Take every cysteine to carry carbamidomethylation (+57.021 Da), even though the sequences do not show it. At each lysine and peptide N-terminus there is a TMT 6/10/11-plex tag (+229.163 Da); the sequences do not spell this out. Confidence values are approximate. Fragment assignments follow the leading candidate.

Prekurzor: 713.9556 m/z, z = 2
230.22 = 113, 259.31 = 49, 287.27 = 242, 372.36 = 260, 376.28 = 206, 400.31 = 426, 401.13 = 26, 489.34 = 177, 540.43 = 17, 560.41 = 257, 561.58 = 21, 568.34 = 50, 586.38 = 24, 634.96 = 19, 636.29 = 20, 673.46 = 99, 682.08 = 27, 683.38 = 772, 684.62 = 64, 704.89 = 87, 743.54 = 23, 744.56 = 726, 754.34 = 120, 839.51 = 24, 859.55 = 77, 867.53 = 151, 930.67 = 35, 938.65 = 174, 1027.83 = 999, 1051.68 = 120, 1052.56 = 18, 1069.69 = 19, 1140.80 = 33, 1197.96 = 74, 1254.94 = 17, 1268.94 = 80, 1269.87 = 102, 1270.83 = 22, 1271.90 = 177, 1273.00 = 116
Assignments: [(376.28, "y1"), (489.34, "y2"), (560.41, "y3"), (673.46, "y4"), (744.56, "y5"), (859.55, "y6"), (930.67, "y7"), (1027.83, "y8"), (1140.80, "y9"), (287.27, "b1"), (400.31, "b2"), (568.34, "b4"), (683.38, "b5"), (754.34, "b6"), (867.53, "b7"), (938.65, "b8"), (1051.68, "b9"), (259.31, "a1"), (372.36, "a2"), (540.43, "a4"), (839.51, "a7"), (704.89, "prec-H2O^2+"), (401.13, "b2 M+1"), (561.58, "y3 M+1"), (1052.56, "b9 M+1")]
Top hit: GLPADAIALK
Estimated confidence: firm, 99%
PTMs: only the fixed ones
Chemical formula: C60[13C]8H117N13[15N]2O17
Calculated mass: 1425.8961 Da
Share of listed intensity explained: 85%
Backbone bonds with an ion: 9 of 9
Taxon: Paratrimastix pyriformis
Residues whose order the peaks leave open: none

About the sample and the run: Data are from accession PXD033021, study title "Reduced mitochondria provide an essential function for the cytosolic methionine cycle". organism=Paratrimastix pyriformis. The proteins underwent trypsin digestion. Note that the data were acquired on Orbitrap Fusion with CID fragmentation. Expect fragment mass errors of up to 0.5 m/z.